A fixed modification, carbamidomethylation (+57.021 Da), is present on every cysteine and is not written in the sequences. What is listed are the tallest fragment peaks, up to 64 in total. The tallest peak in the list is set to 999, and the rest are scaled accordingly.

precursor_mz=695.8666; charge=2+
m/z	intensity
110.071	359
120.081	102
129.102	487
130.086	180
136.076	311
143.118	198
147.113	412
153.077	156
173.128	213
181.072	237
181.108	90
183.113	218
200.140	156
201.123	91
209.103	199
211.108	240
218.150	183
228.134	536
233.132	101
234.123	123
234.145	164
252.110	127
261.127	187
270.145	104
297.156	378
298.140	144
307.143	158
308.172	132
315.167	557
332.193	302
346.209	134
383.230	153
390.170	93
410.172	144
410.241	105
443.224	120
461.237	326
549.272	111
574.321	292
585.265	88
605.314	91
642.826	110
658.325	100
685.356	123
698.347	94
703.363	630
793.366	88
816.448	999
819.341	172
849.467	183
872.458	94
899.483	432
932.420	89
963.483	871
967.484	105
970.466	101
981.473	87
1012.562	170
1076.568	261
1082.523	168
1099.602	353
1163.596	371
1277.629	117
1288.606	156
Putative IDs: {"LNSLM(+15.99)LEIENAK": "99%"}
Mods: oxidation on M5
Chemical formula: C59H103N15O21S
Theoretical neutral mass: 1389.7174 Da
Precursor mass error: +0.9 ppm
Bond coverage: 10 of 11
What each peak is:
147.113	y1
218.150	y2
332.193	y3
461.237	y4
574.321	y5
703.363	y6
816.448	y7
963.483	y8
1076.568	y9
1163.596	y10
228.134	b2
315.167	b3
129.102	y1-H2O
130.086	y1-NH3
201.123	y2-NH3
443.224	y4-H2O
685.356	y6-H2O
899.483	y8-CH4SO
1012.562	y9-CH4SO
1099.602	y10-CH4SO
211.108	b2-NH3
297.156	b3-H2O
298.140	b3-NH3
410.241	b4-H2O
200.140	a2
233.132	internal LM(+15.99)-CO
261.127	internal LM(+15.99)
390.170	internal M(+15.99)LE

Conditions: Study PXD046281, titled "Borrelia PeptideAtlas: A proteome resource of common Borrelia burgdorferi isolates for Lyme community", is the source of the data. The sample was sourced from Borreliella burgdorferi. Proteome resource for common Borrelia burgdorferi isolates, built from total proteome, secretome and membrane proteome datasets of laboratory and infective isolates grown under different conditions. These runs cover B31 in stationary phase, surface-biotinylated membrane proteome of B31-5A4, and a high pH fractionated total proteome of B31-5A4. Sample conditions: run type: fraction series; strain: B31-5A4; extract: total proteome, high pH reversed-phase fractionation; fraction: fraction 1.